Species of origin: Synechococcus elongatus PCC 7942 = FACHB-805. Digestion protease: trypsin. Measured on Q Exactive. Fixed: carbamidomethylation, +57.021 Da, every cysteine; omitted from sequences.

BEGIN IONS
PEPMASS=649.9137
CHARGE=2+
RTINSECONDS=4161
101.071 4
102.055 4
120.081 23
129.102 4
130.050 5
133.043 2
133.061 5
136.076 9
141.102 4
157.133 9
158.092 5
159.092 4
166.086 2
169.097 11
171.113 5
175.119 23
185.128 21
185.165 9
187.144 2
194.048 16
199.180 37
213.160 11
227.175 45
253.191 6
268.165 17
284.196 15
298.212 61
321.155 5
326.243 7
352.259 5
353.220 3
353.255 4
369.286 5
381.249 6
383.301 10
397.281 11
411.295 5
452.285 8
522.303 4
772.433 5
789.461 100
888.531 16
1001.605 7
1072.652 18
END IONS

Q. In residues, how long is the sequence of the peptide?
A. Residue count: 12.

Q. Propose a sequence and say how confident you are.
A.
#1 LLALVPAVLAYR	99%

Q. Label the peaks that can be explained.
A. 136.076 imm. Y | 141.102 internal PA-28 | 157.133 internal LA-28 | 158.092 y1-17 | 169.097 internal PA | 171.113 internal AV | 175.119 y1 | 185.128 internal LA | 185.165 internal LV-28 | 199.180 a2 | 213.160 internal LV | 227.175 b2 | 268.165 internal VPA | 284.196 internal ALV | 298.212 b3 | 321.155 y2-17 | 381.249 internal ALVP | 383.301 a4 | 397.281 internal LALV | 411.295 b4 | 452.285 internal PAVLA | 522.303 y4 | 772.433 y7-17 | 789.461 y7 | 888.531 y8 | 1001.605 y9 | 1072.652 y10

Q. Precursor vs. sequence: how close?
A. The theoretical value, m/z 649.9134, yields a relative error of +0.5 ppm.